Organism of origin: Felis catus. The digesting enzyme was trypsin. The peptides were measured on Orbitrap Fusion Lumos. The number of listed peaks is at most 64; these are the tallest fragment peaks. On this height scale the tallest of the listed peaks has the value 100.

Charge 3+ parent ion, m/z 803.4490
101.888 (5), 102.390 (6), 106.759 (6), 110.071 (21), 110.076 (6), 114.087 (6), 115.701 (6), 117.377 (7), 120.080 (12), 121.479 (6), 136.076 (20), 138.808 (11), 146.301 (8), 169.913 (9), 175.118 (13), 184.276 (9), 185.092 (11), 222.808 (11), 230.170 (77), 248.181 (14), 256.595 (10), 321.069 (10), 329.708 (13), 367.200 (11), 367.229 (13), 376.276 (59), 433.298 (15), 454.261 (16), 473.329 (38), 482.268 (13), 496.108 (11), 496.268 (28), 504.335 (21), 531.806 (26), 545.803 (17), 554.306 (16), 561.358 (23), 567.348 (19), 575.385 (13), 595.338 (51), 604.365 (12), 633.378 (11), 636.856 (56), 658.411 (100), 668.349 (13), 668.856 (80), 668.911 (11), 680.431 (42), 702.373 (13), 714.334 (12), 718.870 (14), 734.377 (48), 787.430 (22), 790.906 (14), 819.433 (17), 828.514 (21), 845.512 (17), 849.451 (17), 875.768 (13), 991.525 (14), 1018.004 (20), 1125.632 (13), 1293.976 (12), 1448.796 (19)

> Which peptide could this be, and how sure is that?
{"[+229.1629]-K[+229.1629]DC[+57.0215]EVVM[+15.9949]MIGLPGAGK[+229.1629]": "good, 95%"}

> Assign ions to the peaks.
- 376.276: y1
- 433.298: y2
- 504.335: y3
- 561.358: y4
- 658.411: y5
- 329.708: y5(2+)
- 828.514: y7
- 991.525: b4
- 496.268: b4(2+)
- 545.803: b5(2+)
- 595.338: b6(2+)
- 668.856: b7(2+)
- 734.377: b8(2+)
- 819.433: b10(2+)
- 230.170: cleaved tag